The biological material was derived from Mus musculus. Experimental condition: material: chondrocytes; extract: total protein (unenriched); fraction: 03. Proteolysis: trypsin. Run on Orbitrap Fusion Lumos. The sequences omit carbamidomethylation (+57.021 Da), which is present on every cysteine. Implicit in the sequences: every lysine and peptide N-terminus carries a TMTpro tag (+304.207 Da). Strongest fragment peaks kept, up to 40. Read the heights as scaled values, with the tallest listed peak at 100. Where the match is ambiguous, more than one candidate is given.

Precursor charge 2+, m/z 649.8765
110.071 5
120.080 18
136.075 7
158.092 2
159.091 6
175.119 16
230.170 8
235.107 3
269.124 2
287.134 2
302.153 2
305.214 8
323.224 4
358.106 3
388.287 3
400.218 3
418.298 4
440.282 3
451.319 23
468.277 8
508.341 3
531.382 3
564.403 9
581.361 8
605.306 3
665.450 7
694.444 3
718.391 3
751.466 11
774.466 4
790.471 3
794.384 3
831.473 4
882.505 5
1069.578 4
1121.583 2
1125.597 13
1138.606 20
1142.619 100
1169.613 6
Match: YIIGMLER (confidence 0.99)
Precursor mass error: -0.3 ppm
Explained intensity: 25%
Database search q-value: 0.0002
Precursor neutral mass: 1297.738 Da
Explained peaks: 136.08 = Imm-Y; 158.09 = y1-NH3; 175.12 = y1; 287.13 = y2-NH3; 302.15 = internal IGM; 305.21 = cleaved tag; 400.22 = y3-NH3; 440.28 = a1; 468.28 = b1; 581.36 = b2; 605.31 = y5; 694.44 = b3; 718.39 = y6; 751.47 = b4; 831.47 = y7; 882.51 = b5